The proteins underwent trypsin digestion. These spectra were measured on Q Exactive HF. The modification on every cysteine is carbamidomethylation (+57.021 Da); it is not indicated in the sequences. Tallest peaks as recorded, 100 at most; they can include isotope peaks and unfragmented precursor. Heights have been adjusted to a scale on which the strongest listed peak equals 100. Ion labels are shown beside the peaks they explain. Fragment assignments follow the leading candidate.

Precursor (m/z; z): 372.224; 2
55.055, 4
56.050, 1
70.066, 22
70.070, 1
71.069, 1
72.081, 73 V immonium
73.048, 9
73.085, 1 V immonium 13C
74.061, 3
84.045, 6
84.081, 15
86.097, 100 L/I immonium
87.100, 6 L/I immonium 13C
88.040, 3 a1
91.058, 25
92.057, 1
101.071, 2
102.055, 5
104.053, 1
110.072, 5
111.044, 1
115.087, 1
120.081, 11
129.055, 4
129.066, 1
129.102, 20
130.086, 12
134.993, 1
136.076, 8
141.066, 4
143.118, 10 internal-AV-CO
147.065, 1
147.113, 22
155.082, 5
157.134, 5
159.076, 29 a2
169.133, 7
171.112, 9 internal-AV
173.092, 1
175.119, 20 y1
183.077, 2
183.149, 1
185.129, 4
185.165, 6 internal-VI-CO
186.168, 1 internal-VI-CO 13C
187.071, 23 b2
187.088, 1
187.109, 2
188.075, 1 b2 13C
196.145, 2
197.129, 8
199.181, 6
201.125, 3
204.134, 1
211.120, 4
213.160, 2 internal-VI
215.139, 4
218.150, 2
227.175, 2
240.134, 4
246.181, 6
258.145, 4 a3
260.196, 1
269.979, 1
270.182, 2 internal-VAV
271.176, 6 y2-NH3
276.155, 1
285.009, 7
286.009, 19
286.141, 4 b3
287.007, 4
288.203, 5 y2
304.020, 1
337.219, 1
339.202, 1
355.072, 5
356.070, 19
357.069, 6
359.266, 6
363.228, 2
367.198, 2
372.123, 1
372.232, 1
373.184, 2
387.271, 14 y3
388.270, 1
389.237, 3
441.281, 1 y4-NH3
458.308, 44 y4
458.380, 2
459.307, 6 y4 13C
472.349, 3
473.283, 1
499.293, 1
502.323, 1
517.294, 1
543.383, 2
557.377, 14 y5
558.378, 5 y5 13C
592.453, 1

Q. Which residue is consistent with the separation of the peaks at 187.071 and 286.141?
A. A gap of 99.070 fits valine (V), residue mass 99.068.

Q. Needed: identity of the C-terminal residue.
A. R, arginine.

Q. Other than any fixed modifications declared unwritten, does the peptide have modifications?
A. Negative.

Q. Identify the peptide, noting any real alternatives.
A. DAVAVIR
Confidence: 95%

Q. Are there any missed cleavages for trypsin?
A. Missed cleavages: none.